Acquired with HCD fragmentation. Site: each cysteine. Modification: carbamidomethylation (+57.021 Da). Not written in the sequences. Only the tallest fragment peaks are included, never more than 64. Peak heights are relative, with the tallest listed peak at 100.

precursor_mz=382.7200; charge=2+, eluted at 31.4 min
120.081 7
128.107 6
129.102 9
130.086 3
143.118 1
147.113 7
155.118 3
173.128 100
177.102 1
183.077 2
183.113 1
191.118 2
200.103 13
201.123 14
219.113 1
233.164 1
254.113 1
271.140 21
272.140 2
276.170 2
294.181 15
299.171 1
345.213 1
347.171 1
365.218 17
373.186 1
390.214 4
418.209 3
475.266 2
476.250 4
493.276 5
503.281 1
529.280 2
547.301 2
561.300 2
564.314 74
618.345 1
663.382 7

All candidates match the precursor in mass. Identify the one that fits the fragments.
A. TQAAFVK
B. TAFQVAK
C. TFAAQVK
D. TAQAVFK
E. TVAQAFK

The answer is E, TVAQAFK. Matched fragment ions of the b and y series: 2 for A, 2 for B, 2 for C, 3 for D and 7 for E.

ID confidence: very high
Ions assigned:
147.113  y1+
294.181  y2+
365.218  y3+
493.276  y4+
564.314  y5+
663.382  y6+
201.123  b2+
129.102  y1-H2O+
130.086  y1-NH3+
276.170  y2-H2O+
475.266  y4-H2O+
476.250  y4-NH3+
183.113  b2-H2O+
173.128  a2+
191.118  int AF-CO
200.103  int AQ
219.113  int AF
271.140  int AQA
299.171  int VAQ
347.171  int QAF
418.209  int AQAF
120.081  F immonium